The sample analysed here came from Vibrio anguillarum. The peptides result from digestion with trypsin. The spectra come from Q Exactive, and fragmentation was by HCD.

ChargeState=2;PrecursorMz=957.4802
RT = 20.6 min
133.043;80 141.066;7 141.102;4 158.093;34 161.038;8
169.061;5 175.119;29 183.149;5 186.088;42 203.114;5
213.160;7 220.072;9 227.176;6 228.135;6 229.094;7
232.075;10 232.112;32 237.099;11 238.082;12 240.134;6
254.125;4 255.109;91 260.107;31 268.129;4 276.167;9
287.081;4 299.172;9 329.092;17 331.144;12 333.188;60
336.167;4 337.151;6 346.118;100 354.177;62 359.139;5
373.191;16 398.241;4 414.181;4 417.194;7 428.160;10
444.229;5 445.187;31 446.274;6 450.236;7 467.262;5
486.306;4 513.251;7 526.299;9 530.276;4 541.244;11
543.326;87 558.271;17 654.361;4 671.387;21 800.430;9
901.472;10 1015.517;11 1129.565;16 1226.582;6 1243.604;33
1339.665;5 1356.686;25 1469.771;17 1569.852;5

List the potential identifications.
NAC[Carbamidomethyl]VLLNNNTEQPIGTR
ID confidence: firm

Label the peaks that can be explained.
346.118 → b3
543.326 → y5
133.043 → C(cam) immonium
333.188 → y3
186.088 → b2
158.093 → a2
1243.604 → y11
232.112 → internal-C[Carbamidomethyl]V-CO
445.187 → b4
260.107 → internal-C[Carbamidomethyl]V
175.119 → y1
1356.686 → y12
671.387 → y6
329.092 → b3-NH3
558.271 → b5
1469.771 → y13
1129.565 → y10
373.191 → internal-C[Carbamidomethyl]VL
331.144 → internal-AC[Carbamidomethyl]V
541.244 → b5-NH3
1015.517 → y9
428.160 → b4-NH3
901.472 → y8
232.075 → internal-AC[Carbamidomethyl]
800.430 → y7
276.167 → y2
526.299 → y5-NH3
229.094 → internal-NN
417.194 → a4
213.160 → internal-VL
446.274 → y4
1226.582 → y11-NH3
228.135 → internal-LN
227.176 → internal-LL
444.229 → internal-AC[Carbamidomethyl]VL
1339.665 → y12-NH3
169.061 → b2-NH3
654.361 → y6-NH3
530.276 → a5